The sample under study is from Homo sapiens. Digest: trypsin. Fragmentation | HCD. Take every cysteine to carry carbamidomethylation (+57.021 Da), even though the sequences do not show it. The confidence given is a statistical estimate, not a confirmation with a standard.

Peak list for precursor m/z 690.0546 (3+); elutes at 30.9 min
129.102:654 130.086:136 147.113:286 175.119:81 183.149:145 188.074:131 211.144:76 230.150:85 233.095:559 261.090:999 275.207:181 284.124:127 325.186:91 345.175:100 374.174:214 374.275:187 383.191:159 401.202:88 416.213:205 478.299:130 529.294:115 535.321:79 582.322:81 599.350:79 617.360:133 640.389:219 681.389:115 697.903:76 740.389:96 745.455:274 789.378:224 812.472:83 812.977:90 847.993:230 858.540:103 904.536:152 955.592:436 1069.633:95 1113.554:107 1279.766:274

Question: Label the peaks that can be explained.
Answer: y1 +K at 147.11, y2 +K at 275.21, y3 +V at 374.28, y5 +QD at 617.36, y6 +K at 745.46, y7 +I at 858.54, y8 +P at 955.59, y8²⁺ at 478.30, y9 +N at 1069.63, y9²⁺ at 535.32, y11 +PL at 1279.77, y11²⁺ at 640.39, y12²⁺ +D at 697.90, y14²⁺ +TK at 812.47, y15²⁺ +A at 847.99, y16²⁺ +I at 904.54, b2 +ME at 261.09, b3 +I at 374.17, b7 at 789.38, b10 +PLN at 1113.55, y1-H2O at 129.10, y1-NH3 at 130.09, y5-H2O at 599.35, a2 at 233.10, internal PL-CO at 183.15, internal PL at 211.14, internal TK at 230.15, internal PLN at 325.19, internal TKD at 345.18, internal ATKD at 416.21, internal PIKQD at 582.32, internal PIKQDV at 681.39, y14²⁺ iso1 at 812.98

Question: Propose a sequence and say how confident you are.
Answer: MEIATKDPLNPIKQDVKK
Probability: 0.99
Runners-up: none in contention